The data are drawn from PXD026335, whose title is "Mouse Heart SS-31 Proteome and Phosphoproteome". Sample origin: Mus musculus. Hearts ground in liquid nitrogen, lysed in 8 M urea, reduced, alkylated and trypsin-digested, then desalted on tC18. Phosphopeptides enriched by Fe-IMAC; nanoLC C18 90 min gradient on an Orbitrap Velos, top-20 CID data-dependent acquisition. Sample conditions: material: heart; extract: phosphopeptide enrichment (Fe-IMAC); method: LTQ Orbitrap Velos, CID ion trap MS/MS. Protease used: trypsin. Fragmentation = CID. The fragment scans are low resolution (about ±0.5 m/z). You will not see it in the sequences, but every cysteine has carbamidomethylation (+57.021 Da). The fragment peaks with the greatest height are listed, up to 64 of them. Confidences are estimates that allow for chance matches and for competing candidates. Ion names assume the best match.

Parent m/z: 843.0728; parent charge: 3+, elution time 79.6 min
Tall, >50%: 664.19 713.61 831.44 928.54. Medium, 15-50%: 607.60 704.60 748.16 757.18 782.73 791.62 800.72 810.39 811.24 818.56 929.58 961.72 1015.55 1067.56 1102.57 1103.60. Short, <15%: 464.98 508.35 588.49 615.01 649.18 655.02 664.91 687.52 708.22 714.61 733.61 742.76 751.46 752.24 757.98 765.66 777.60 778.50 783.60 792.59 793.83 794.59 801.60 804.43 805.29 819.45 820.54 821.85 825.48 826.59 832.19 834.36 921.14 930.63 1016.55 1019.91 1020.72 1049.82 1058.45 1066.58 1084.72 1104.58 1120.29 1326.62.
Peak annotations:
* 588.49 = y(5)
* 687.52 = y(6)
* 831.44 = y(8)
* 928.54 = y(9)
* 464.98 = y(9)²⁺
* 1015.55 = y(10)
* 508.35 = y(10)²⁺
* 1102.57 = y(11)
* 607.60 = b(11)²⁺
* 1326.62 = b(12)
* 713.61 = b(13)²⁺
* 757.18 = b(14)²⁺
* 800.72 = b(15)²⁺
* 921.14 = b(18)²⁺
* 1019.91 = b(20)²⁺
* 818.56 = b(8)-H3PO4
* 615.01 = b(12)-H3PO4²⁺
* 655.02 = b(12)-H2O²⁺
* 704.60 = b(13)-H2O²⁺
* 708.22 = b(14)-H3PO4²⁺
* 751.46 = b(15)-H3PO4²⁺
* 791.62 = b(15)-H2O²⁺
* 664.19 = b(12)²⁺ or b(13)-H3PO4²⁺
* 929.58 = y(9) iso1
* 1016.55 = y(10) iso1
* 1103.60 = y(11) iso1
Proposed sequence: RGTPPET[+79.9663]PPEALVSSPGSVVQADR
Est. probability: 55%
Not ruled out: RGT[+79.9663]PPETPPEALVSSPGSVVQADR (35%)
Taxon: Mus musculus